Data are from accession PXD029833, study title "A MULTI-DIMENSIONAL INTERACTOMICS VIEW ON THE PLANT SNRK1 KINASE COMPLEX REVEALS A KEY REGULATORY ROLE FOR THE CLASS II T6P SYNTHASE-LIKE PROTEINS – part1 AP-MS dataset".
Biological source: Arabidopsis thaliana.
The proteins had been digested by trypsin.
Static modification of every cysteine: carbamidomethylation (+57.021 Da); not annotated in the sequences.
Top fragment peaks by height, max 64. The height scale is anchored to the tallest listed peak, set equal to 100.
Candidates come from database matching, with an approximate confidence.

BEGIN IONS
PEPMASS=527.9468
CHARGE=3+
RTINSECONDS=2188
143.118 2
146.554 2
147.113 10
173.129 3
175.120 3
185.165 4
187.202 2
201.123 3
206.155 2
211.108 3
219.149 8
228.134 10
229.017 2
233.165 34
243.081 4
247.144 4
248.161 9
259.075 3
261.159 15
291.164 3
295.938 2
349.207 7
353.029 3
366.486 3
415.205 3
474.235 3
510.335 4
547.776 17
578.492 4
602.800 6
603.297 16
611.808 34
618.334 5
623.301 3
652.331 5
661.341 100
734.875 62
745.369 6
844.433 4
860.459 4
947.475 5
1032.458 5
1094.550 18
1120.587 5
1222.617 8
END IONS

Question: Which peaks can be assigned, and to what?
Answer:
m/z 147.113: y1
m/z 219.149: int(FV-CO)
m/z 228.134: int(VQ)
m/z 233.165: a2
m/z 247.144: int(FV)
m/z 248.161: y2
m/z 261.159: b2
m/z 349.207: y3
m/z 547.776: y9²⁺
m/z 602.800: y10-H2O²⁺
m/z 603.297: y10-NH3²⁺
m/z 611.808: y10²⁺
m/z 618.334: b5-NH3
m/z 652.331: y11-H2O²⁺
m/z 661.341: y11²⁺
m/z 734.875: y12²⁺
m/z 860.459: y7
m/z 947.475: y8
m/z 1094.550: y9
m/z 1222.617: y10

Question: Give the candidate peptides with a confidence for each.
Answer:
1) IFVQFSRPEETTK [0.99]

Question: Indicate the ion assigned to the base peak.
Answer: Identity of m/z 661.341: y11²⁺ - the last 11 residues (VQFSRPEETTK), charge 2+.

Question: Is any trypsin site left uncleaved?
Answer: Missed cleavages: none.

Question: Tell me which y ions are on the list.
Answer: y1, y2, y3, y7, y8, y9, y10, y11 and y12.

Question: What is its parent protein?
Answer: DNA-damage-repair/toleration protein 111 (DRT111, P42698), residues 335 to 347; the same sequence is also encoded elsewhere (other genes: 2).